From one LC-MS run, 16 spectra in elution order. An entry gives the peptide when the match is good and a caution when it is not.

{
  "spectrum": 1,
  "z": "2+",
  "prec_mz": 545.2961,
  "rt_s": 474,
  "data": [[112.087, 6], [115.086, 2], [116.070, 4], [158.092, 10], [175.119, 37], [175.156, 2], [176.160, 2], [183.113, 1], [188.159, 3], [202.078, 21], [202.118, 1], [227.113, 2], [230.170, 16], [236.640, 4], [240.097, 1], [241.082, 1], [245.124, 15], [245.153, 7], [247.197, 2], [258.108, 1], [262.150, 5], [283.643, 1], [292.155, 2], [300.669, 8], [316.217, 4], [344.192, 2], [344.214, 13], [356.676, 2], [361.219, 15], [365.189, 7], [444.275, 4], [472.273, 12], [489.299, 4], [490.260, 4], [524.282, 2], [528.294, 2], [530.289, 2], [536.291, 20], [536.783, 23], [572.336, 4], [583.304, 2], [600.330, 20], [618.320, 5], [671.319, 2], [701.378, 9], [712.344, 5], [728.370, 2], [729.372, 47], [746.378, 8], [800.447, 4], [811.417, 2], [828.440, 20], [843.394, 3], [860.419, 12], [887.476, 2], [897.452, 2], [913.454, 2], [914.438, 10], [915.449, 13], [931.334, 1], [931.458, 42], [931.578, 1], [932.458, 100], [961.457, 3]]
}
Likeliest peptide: (tmt)-NQQEVSR
Confidence: 95%
Formula: C41[13C]4H77N14[15N]O16
Calculated monoisotopic mass: 1088.5777 Da
Protein: Efflux transporter outer membrane subunit (EU348_06055, A0A411DKA8)
Order not shown by the fragments: none
Explained peaks:
y1	175.119
y2	262.150
y3	361.219
y4	490.260
y5	618.320
y6	746.378
b1	344.214
b2	472.273
b3	600.330
b4	729.372
b5	828.440
y1-NH3	158.092
y2-NH3	245.124
y3-NH3	344.192
y6-H2O	728.370
b3-NH3	583.304
b4-NH3	712.344
b5-NH3	811.417
a1	316.217
a2	444.275
a3	572.336
a4	701.378
a5	800.447
p-H2O 2+	536.291
p-NH3 2+	536.783
int(QE-H2O)	240.097
int(QE)	258.108
imm(R-NH3)	112.087
tag ion	230.170

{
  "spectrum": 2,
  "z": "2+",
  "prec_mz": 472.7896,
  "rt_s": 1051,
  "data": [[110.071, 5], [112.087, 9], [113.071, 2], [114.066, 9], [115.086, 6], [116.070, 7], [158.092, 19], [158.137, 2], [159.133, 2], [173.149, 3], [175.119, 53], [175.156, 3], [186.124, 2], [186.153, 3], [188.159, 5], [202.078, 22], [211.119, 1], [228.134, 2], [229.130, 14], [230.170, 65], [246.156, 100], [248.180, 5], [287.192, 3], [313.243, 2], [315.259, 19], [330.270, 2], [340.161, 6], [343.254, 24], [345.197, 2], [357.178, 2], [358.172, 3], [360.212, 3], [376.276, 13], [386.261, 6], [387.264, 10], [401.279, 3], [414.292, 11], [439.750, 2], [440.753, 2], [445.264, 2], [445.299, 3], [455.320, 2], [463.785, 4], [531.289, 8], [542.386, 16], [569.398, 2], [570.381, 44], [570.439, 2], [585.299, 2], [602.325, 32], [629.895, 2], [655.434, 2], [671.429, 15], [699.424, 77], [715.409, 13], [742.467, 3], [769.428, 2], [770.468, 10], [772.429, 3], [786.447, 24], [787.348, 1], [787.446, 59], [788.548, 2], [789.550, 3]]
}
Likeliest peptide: (tmt)-IAGVEAR
Confidence: 40%
Alternatives: something unlisted - 60%
Explained peaks:
y1	175.119
y2	246.156
y5	531.289
y6	602.325
b1	343.254
b2	414.292
b4	570.381
b5	699.424
b6	770.468
y1-NH3	158.092
y2-NH3	229.130
y3-NH3	358.172
y6-NH3	585.299
a1	315.259
a4	542.386
a5	671.429
a6	742.467
p-H2O 2+	463.785
int(AGV)	228.134
int(AGVE)	357.178
imm(R-NH3)	112.087
tag ion	230.170

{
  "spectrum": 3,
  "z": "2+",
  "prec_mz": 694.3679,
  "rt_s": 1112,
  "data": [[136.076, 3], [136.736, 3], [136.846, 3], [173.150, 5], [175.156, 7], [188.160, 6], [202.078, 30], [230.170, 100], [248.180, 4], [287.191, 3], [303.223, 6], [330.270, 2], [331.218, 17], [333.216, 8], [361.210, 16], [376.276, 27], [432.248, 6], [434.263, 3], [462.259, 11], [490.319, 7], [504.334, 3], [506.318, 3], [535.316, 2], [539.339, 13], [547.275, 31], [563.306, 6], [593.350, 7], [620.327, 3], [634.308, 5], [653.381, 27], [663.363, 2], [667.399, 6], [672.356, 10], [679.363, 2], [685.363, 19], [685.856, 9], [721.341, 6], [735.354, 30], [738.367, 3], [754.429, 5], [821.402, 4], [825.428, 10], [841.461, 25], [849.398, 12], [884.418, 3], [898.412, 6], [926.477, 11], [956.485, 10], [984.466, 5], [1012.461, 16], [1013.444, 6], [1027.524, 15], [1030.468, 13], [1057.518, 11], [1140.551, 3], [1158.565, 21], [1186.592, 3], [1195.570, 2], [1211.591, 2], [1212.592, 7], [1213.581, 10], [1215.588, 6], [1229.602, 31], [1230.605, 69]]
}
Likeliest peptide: (tmt)-MTDGTNYK(tmt)
Confidence: 85%
Alternatives: something unlisted - 15%
Formula: C54[13C]8H100N12[15N]2O19S
Calculated monoisotopic mass: 1386.7219 Da
Order not shown by the fragments: D3-G4
Explained peaks:
y1	376.276
y2	539.339
y3	653.381
y4	754.429
y6	926.477
y7	1027.524
b1	361.210
b2	462.259
b4	634.308
b5	735.354
b6	849.398
b7	1012.461
a1	333.216
a2	434.263
a6	821.402
a7	984.466
p-H2O 2+	685.363
p-NH3 2+	685.856
imm(Y)	136.076
tag ion	230.170

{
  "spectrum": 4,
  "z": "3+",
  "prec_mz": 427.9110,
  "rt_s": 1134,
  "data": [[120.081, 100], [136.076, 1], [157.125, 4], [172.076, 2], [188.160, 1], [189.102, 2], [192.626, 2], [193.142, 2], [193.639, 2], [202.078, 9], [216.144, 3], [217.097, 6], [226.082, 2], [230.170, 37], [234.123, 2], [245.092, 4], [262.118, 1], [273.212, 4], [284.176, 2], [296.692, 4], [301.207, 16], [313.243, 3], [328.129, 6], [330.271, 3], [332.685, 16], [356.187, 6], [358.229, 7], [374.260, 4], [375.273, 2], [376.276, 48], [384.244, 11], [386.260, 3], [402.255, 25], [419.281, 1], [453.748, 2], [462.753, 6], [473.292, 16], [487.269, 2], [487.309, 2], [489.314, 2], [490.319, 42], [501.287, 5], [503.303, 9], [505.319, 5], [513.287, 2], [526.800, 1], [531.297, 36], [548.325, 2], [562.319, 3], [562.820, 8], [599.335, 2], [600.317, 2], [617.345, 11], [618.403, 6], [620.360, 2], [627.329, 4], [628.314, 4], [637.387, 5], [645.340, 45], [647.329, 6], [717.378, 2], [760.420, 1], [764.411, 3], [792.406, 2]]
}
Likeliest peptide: (tmt)-ATENFNK(tmt)
Confidence: 95%
Formula: C51[13C]8H94N12[15N]2O17
Calculated monoisotopic mass: 1280.7130 Da
Order not shown by the fragments: none
Explained peaks:
y1	376.276
y2	490.319
y3	637.387
b1	301.207
b2	402.255
b3	531.297
b4	645.340
b5	792.406
y2-NH3	473.292
y3-NH3	620.360
b2-H2O	384.244
b3-H2O	513.287
b4-H2O	627.329
b4-NH3	628.314
a1	273.212
a2	374.260
a3	503.303
a4	617.345
a5	764.411
int(NF-CO)	234.123
int(NF)	262.118
imm(F)	120.081
tag ion	230.170

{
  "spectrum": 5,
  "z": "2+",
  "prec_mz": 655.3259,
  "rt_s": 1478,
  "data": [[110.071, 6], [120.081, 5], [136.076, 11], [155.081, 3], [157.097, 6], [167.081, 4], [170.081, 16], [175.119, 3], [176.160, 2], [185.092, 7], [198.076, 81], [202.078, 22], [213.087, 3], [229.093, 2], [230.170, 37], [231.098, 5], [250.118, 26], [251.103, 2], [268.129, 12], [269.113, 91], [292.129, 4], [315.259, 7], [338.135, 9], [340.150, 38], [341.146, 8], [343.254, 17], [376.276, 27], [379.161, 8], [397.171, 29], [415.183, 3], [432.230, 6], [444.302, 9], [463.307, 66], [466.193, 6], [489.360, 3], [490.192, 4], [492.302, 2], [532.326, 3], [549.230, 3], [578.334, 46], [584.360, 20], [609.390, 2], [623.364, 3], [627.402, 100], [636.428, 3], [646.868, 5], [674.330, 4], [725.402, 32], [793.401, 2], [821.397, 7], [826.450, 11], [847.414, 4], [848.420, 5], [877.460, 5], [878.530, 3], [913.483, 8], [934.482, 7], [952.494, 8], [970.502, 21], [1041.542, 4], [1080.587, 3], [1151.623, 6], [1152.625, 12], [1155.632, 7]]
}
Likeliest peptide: unidentified

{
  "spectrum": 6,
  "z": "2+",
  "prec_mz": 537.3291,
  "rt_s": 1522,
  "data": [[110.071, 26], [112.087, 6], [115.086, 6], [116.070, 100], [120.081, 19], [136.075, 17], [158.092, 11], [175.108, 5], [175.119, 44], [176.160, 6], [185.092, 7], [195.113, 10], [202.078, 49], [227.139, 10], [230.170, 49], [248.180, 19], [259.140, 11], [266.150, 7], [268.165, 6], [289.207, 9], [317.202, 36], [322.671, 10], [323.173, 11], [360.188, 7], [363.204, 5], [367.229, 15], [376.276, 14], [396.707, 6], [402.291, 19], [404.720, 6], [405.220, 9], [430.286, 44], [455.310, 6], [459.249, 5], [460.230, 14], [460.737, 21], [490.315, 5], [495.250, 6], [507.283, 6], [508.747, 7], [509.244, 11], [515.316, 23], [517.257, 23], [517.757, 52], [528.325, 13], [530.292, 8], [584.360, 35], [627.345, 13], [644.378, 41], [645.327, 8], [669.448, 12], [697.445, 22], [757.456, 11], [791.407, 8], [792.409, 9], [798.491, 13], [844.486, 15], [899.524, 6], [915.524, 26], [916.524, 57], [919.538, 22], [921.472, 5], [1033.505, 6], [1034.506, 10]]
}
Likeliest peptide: (tmt)-SIPGITTR
Confidence: 90%
Formula: C44[13C]4H85N12[15N]O14
Calculated monoisotopic mass: 1072.6443 Da
Protein: Transcriptional regulator (EU348_09710, A0A411DM49)
Order not shown by the fragments: P3-G4
Explained peaks:
y1	175.119
y6	644.378
y7	757.456
b1	317.202
b2	430.286
b4	584.360
b5	697.445
b6	798.491
y1-NH3	158.092
y2-NH3	259.140
y3-NH3	360.188
y5-NH3	530.292
y6-NH3	627.345
a1	289.207
a2	402.291
a5	669.448
p-H2O 2+	528.325
int(IPG)	268.165
imm(R-NH3)	112.087
tag ion	230.170

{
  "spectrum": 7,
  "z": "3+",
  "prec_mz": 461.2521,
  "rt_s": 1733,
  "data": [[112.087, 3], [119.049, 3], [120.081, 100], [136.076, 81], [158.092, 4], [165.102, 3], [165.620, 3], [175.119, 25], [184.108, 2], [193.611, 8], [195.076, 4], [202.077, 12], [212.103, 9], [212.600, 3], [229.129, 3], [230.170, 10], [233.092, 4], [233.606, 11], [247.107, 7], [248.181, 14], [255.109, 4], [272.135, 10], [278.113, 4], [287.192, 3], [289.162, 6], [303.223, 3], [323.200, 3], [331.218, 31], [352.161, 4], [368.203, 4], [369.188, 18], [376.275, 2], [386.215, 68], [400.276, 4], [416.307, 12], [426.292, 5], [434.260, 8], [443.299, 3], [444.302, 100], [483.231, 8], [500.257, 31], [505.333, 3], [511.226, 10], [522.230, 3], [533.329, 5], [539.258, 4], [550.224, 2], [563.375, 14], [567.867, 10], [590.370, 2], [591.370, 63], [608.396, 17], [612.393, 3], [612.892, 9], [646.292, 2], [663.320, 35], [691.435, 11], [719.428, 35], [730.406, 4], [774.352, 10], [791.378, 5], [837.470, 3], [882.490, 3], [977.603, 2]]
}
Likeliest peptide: (tmt)-TLFQYNPNR
Confidence: 99%
Formula: C60[13C]4H97N16[15N]O17
Calculated monoisotopic mass: 1380.7353 Da
Protein: Glucose-6-phosphate isomerase (pgi, A0AAD1DVF8)
Order not shown by the fragments: none
Explained peaks:
y1	175.119
y2	289.162
y3	386.215
y3 2+	193.611
y4	500.257
y5	663.320
y6	791.378
b1	331.218
b2	444.302
b3	591.370
b4	719.428
b5	882.490
y1-NH3	158.092
y2-NH3	272.135
y3-H2O	368.203
y3-NH3	369.188
y4-NH3	483.231
y5-NH3	646.292
y6-NH3	774.352
b2-H2O	426.292
a1	303.223
a2	416.307
a3	563.375
a4	691.435
int(NP-CO)	184.108
int(NP)	212.103
int(YN)	278.113
imm(R-NH3)	112.087
imm(F)	120.081
imm(Y)	136.076
tag ion	230.170

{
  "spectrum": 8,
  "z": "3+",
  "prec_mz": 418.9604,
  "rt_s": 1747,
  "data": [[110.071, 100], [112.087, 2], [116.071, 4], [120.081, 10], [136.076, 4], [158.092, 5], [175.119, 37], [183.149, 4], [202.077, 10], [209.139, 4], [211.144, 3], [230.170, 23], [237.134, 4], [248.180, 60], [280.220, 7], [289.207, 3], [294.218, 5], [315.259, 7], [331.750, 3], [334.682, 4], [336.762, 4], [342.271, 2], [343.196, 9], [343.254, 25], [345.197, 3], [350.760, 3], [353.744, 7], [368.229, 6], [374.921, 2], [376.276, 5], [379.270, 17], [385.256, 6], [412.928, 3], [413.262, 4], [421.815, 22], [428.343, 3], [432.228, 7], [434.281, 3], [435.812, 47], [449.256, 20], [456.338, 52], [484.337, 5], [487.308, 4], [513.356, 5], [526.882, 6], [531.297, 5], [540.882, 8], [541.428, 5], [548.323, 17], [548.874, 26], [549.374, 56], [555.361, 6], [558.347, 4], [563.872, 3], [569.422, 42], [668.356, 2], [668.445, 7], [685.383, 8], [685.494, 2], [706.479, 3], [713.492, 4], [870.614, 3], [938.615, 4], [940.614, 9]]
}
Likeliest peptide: unidentified

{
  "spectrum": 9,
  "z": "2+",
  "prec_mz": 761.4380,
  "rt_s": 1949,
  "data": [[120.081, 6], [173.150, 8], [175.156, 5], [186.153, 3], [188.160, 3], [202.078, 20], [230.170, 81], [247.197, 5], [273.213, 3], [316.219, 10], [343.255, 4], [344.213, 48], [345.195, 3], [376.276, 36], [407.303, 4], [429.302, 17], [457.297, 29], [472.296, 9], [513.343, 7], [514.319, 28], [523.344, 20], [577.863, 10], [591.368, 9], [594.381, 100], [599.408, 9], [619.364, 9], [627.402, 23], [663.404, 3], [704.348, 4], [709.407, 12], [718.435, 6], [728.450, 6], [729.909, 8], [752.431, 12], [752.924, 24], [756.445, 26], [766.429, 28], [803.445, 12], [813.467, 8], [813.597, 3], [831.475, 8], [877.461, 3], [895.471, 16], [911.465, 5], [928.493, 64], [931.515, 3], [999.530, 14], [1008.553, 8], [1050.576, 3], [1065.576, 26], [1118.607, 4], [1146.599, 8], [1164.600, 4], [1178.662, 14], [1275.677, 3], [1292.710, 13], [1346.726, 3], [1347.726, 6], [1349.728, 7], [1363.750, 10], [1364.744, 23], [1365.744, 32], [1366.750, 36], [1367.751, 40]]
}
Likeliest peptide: (ac)-K(tmt)NLEENFK(tmt)
Confidence: 70%
Alternatives: something unlisted - 30%
Explained peaks:
y1	376.276
y2	523.344
y4	766.429
y5	895.471
y6	1008.553
b2	514.319
b3	627.402
b4	756.445
b6	999.530
b7	1146.599
y5-H2O	877.461
a3	599.408
a4	728.450
a7	1118.607
p-H2O 2+	752.431
p-NH3 2+	752.924
imm(F)	120.081
tag ion	230.170

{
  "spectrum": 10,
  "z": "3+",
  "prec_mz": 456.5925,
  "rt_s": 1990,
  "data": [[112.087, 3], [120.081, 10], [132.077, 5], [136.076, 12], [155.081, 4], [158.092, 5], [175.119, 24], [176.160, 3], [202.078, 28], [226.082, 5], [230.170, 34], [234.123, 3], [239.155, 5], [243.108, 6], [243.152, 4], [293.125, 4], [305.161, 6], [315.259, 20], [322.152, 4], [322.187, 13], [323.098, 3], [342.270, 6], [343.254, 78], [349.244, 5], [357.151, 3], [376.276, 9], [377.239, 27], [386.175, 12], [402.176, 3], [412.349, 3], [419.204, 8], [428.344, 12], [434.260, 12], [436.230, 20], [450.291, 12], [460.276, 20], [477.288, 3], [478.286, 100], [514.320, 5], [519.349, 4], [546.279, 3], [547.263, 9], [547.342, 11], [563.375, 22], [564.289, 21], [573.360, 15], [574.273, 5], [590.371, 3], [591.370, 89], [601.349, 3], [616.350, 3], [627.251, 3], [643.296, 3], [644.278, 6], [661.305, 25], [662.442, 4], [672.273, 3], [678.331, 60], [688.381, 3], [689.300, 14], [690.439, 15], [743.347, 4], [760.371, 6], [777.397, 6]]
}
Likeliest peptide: (tmt)-FTLVNQNFR
Confidence: 99%
Formula: C60[13C]4H99N16[15N]O16
Calculated monoisotopic mass: 1366.7560 Da
Protein: Ribosomal RNA small subunit methyltransferase H (rsmH, A0A5R9PJR4)
Order not shown by the fragments: none
Explained peaks:
y1	175.119
y2	322.187
y3	436.230
y4	564.289
y5	678.331
y6	777.397
b1	377.239
b2	478.286
b3	591.370
b4	690.439
y1-NH3	158.092
y2-NH3	305.161
y3-NH3	419.204
y4-H2O	546.279
y4-NH3	547.263
y5-NH3	661.305
y6-NH3	760.371
b2-H2O	460.276
b3-H2O	573.360
a1	349.244
a2	450.291
a3	563.375
a4	662.442
int(NQ)	243.108
int(NQN)	357.151
imm(R-NH3)	112.087
imm(F)	120.081
tag ion	230.170

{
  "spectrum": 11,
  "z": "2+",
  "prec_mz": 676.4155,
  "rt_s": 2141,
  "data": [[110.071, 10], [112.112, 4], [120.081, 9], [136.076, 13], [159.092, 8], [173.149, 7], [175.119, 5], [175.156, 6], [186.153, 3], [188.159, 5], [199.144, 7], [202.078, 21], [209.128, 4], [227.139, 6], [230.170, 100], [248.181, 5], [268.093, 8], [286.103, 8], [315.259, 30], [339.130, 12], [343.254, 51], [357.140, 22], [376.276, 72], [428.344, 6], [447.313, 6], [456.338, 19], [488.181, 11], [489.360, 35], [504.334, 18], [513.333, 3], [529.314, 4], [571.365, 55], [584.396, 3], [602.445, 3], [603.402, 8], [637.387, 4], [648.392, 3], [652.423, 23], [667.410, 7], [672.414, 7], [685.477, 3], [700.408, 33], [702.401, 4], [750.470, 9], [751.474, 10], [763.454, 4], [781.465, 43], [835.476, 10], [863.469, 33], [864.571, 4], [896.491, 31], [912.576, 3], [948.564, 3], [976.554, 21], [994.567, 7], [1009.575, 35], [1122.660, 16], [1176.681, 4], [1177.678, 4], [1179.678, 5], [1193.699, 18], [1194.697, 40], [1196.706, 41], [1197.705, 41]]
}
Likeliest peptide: (tmt)-LIDEYIK(tmt)
Confidence: 90%
Formula: C58[13C]8H108N10[15N]2O17
Calculated monoisotopic mass: 1350.8164 Da
Order not shown by the fragments: none
Explained peaks:
y1	376.276
y2	489.360
y3	652.423
y4	781.465
y5	896.491
y6	1009.575
b1	343.254
b2	456.338
b3	571.365
b4	700.408
b5	863.469
b6	976.554
y4-H2O	763.454
a1	315.259
a2	428.344
a4	672.414
a5	835.476
a6	948.564
p-H2O 2+	667.410
imm(Y)	136.076
tag ion	230.170

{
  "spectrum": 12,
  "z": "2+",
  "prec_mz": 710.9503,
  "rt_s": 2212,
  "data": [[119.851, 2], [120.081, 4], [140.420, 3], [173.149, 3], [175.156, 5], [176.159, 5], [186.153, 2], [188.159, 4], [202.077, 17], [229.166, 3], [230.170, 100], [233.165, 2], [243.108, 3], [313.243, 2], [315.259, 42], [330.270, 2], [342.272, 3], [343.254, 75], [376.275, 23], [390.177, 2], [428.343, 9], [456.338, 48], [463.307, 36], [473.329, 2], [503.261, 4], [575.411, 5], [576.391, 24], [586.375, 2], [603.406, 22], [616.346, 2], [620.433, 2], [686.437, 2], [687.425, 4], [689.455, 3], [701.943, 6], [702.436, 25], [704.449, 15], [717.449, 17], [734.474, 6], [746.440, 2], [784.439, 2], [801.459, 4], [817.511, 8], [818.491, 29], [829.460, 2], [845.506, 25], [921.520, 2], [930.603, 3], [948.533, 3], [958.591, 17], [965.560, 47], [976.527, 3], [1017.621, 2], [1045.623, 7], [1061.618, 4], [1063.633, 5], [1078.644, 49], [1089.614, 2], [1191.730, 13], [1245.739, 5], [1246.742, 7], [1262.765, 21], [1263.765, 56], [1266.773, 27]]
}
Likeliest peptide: (tmt)-IIFNQLSK(tmt)
Confidence: 99%
Formula: C61[13C]8H115N13[15N]2O16
Calculated monoisotopic mass: 1419.8855 Da
Protein: Methylmalonyl-CoA mutase (EU348_02570, A0A411DI95)
Order not shown by the fragments: none
Explained peaks:
y1	376.275
y2	463.307
y3	576.391
y4	704.449
y5	818.491
y6	965.560
y7	1078.644
b1	343.254
b2	456.338
b3	603.406
b4	717.449
b5	845.506
b6	958.591
b7	1045.623
y4-H2O	686.437
y4-NH3	687.425
y5-NH3	801.459
y6-NH3	948.533
y7-NH3	1061.618
a1	315.259
a2	428.343
a3	575.411
a4	689.455
a5	817.511
p-H2O 2+	701.943
p-NH3 2+	702.436
int(NQ)	243.108
int(FNQ)	390.177
int(IFNQ)	503.261
imm(F)	120.081
tag ion	230.170

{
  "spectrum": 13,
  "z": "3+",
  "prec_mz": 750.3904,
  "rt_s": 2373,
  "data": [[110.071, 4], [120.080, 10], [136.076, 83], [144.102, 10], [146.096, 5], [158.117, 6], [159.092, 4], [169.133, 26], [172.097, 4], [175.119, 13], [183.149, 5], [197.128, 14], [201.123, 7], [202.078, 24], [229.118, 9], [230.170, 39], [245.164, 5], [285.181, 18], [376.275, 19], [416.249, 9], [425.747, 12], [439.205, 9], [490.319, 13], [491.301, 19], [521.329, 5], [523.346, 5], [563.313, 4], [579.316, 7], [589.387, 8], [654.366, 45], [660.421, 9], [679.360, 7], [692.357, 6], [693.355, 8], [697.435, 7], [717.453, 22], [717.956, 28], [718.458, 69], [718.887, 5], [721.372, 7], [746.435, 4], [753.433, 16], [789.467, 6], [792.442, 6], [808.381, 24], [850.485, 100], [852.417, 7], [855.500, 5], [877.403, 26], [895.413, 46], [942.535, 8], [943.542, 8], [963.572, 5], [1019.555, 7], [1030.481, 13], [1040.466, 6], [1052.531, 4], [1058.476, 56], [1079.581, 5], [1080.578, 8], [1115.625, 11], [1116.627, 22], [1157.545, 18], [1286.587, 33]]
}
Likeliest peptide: (tmt)-WYNDSYVEIPVYK(tmt)D
Confidence: 99%
Formula: C101[13C]8H155N19[15N]2O30
Calculated monoisotopic mass: 2248.1458 Da
Protein: CocE/NonD family hydrolase (EG352_05775, A0AAD0YUC7)
Order not shown by the fragments: K13-D14
Explained peaks:
y2	491.301
y3	654.366
y4	753.433
y5	850.485
y5 2+	425.747
y6	963.572
b1	416.249
b2	579.316
b3	693.355
b4	808.381
b5	895.413
b6	1058.476
b7	1157.545
b8	1286.587
b5-H2O	877.403
b6-H2O	1040.466
a6	1030.481
int(PV-CO)	169.133
int(PV)	197.128
int(VE-CO)	201.123
int(VE)	229.118
int(YK(tmt))	521.329
int(PVYK(tmt))	717.453
imm(Y)	136.076
imm(W)	159.092
tag ion	230.170

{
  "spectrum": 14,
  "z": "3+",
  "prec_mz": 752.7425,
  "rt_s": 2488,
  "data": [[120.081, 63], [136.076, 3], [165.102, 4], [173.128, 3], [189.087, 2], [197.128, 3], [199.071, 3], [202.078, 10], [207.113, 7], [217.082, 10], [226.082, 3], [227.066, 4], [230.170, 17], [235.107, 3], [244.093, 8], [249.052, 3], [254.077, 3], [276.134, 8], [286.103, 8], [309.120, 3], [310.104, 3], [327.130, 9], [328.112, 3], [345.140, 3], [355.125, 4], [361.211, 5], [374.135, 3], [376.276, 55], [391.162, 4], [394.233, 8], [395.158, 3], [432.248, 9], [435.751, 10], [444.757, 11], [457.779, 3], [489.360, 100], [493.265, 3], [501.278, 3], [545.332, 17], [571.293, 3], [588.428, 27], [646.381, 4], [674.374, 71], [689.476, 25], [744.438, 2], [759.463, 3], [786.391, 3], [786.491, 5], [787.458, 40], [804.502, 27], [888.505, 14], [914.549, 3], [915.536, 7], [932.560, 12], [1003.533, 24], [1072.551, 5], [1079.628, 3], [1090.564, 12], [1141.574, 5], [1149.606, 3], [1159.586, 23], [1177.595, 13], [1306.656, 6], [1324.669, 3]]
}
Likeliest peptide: (tmt)-MALEITDSSFQDTVLK(tmt)
Confidence: 99%
Formula: C94[13C]8H168N20[15N]2O32S
Calculated monoisotopic mass: 2255.2125 Da
Protein: Thioredoxin (trxA, A0A1Z3VXB4)
Order not shown by the fragments: none
Explained peaks:
y1	376.276
y2	489.360
y3	588.428
y4	689.476
y5	804.502
y6	932.560
y7	1079.628
b1	361.211
b2	432.248
b3	545.332
b4	674.374
b5	787.458
b6	888.505
b7	1003.533
b8	1090.564
b9	1177.595
b10	1324.669
y5-H2O	786.491
y6-H2O	914.549
y6-NH3	915.536
y6-H2O 2+	457.779
b8-H2O	1072.551
b9-H2O	1159.586
b10-H2O	1306.656
a4	646.381
a5	759.463
a9	1149.606
int(TD-CO)	189.087
int(TD-H2O)	199.071
int(SF-CO)	207.113
int(TD)	217.082
int(SF)	235.107
int(QD)	244.093
int(FQ)	276.134
int(QDT-H2O)	327.130
int(QDT)	345.140
int(FQD)	391.162
imm(F)	120.081
tag ion	230.170

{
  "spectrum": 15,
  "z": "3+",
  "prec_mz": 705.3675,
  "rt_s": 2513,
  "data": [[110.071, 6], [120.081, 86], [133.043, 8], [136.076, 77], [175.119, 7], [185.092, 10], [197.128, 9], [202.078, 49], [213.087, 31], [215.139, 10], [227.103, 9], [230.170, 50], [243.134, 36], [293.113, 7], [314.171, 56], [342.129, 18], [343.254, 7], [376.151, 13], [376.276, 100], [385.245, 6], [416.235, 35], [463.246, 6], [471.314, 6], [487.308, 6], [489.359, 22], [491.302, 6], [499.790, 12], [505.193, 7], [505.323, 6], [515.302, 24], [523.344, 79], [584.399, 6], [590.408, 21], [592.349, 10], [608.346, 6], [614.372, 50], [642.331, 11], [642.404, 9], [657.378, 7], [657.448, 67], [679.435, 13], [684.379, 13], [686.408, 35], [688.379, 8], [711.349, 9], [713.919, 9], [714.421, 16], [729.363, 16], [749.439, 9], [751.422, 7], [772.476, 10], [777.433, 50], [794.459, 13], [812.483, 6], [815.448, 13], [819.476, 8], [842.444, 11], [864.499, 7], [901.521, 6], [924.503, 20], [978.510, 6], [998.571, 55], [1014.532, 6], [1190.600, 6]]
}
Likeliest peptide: (tmt)-ADVVYFPDYEYFK(tmt)
Confidence: 99%
Formula: C98[13C]8H146N16[15N]2O27
Calculated monoisotopic mass: 2113.0814 Da
Order not shown by the fragments: A1-D2, P7-D8
Explained peaks:
y1	376.276
y2	523.344
y3	686.408
y4	815.448
y5	978.510
y7	1190.600
b2	416.235
b3	515.302
b4	614.372
b5	777.433
b6	924.503
a3	487.308
a5	749.439
int(PD-CO)	185.092
int(PD)	213.087
int(YE)	293.113
int(DVV)	314.171
int(PDY)	376.151
int(PDYE)	505.193
imm(F)	120.081
imm(Y)	136.076
tag ion	230.170

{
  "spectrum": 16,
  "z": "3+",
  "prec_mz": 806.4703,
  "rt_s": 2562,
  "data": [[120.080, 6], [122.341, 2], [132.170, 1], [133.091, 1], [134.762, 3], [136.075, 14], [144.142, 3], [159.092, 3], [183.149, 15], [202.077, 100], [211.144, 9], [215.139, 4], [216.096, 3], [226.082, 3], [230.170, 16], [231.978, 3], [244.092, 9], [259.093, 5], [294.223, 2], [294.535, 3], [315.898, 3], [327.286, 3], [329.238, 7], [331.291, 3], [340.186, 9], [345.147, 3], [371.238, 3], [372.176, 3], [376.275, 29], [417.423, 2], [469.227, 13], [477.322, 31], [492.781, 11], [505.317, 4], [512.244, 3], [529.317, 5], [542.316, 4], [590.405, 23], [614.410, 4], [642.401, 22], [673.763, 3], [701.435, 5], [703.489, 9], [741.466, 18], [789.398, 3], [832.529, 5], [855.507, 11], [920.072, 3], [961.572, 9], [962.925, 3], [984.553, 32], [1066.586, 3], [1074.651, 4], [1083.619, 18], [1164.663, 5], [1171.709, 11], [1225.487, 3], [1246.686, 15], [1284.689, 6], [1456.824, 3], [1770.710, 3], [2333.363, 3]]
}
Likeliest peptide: (tmt)-EIGLVNEVYPIEELLTK(tmt)
Confidence: 99%
Formula: C106[13C]8H187N21[15N]2O33
Calculated monoisotopic mass: 2416.3871 Da
Order not shown by the fragments: E1-G3
Explained peaks:
y1	376.275
y2	477.322
y3	590.405
y4	703.489
y5	832.529
y6	961.572
y7	1074.651
y8	1171.709
b3	529.317
b4	642.401
b5	741.466
b6	855.507
b7	984.553
b8	1083.619
b9	1246.686
b11	1456.824
b8-NH3	1066.586
a4	614.410
int(PI-CO)	183.149
int(PI)	211.144
int(LT)	215.139
int(NE-CO)	216.096
int(NE-H2O)	226.082
int(NE)	244.092
int(EE)	259.093
int(PIE)	340.186
int(IEE)	372.176
int(PIEE)	469.227
imm(Y)	136.075
tag ion	230.170

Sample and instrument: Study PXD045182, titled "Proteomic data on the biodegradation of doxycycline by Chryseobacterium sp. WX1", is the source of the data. Taxon: Chryseobacterium sp. P567. The sample: strain: WX1; material: cells; time: 24 h; medium: doxycycline degradation medium. Enzymatic digestion was performed using trypsin. Measured on Orbitrap Exploris 480 (HCD).